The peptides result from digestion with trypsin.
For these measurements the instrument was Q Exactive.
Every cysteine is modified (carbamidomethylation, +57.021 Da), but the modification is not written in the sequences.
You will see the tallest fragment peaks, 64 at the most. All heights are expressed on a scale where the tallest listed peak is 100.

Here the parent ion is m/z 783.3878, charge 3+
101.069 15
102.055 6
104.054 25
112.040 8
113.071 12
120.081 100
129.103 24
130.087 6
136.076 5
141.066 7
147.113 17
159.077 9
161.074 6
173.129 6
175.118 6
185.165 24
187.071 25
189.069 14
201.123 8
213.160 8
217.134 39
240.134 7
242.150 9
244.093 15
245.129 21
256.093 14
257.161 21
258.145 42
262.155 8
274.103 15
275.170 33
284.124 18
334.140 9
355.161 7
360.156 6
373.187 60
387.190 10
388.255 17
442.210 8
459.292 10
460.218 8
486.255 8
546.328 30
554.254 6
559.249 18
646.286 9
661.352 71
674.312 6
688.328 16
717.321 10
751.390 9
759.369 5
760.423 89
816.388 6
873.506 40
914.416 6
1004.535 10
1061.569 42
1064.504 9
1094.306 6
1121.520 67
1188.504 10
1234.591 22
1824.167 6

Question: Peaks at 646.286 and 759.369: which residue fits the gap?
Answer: The peaks are 113.083 apart, matching leucine or isoleucine (L/I) with residue mass 113.084.

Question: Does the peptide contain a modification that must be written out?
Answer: No reportable modification.

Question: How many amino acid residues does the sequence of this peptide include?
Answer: Peptide length = 22 residues.

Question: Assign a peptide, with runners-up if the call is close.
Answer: ADPFQSLDQEGVGMLVDSAIQK
How sure: 99%
Other candidates: nothing close

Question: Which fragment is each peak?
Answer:
147.113 y1
275.170 y2
388.255 y3
459.292 y4
546.328 y5
661.352 y6
760.423 y7
873.506 y8
1004.535 y9
1061.569 y10
187.071 b2
284.124 b3
559.249 b5
646.286 b6
759.369 b7
1188.504 b11
129.103 y1-H2O
130.087 y1-NH3
257.161 y2-H2O
258.145 y2-NH3
159.077 a2
161.074 internal GM-CO
173.129 internal SL-CO
185.165 internal LV-CO
189.069 internal GM
201.123 internal SL
213.160 internal LV
217.134 internal PF-CO
242.150 internal IQ
244.093 internal DQ
245.129 internal PF
256.093 internal DSA-H2O
274.103 internal DSA
360.156 internal DPF
373.187 internal PFQ
387.190 internal DSAI
460.218 internal PFQS
688.328 internal PFQSLD
101.069 immonium Q
102.055 immonium E
104.054 immonium M
120.081 immonium F
Apparently also in the isolation window: DAFLGSFLYEYSR (2+), giving y1 175.118, b3 334.140, y4 554.254, y5 717.321, y8 1064.504, y9 1121.520